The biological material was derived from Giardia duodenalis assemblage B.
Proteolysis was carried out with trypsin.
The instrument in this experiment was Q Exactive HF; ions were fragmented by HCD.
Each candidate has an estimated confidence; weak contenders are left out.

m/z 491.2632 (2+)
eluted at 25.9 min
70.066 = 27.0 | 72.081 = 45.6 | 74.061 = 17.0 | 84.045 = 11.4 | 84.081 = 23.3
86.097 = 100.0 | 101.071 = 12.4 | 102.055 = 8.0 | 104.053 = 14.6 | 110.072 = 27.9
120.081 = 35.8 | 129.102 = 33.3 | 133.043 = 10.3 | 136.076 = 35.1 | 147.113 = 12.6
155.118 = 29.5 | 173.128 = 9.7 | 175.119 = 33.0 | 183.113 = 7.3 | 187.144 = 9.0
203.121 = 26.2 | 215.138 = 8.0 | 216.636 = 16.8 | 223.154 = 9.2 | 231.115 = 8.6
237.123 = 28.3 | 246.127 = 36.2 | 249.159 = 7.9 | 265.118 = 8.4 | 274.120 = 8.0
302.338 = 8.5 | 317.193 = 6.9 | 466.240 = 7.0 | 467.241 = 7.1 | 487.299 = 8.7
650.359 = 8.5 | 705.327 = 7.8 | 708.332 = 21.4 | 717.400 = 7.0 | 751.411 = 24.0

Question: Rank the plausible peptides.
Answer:
1. VMTYAQLR (0.99)

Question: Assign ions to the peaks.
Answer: V immonium (72.081), T immonium (74.061), Q-NH3 immonium (84.045), L/I immonium (86.097), Q immonium (101.071), M immonium (104.053), Y immonium (136.076), y1 (175.119), a2 (203.121), b2 (231.115), y4 (487.299), y5 (650.359), y6 (751.411)

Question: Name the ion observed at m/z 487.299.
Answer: Ion: y4. m/z: 487.299. Corresponds to the last 4 residues (AQLR), charge 1+.

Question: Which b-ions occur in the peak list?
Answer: b2.

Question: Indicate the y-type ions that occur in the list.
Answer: y1, y4, y5 and y6.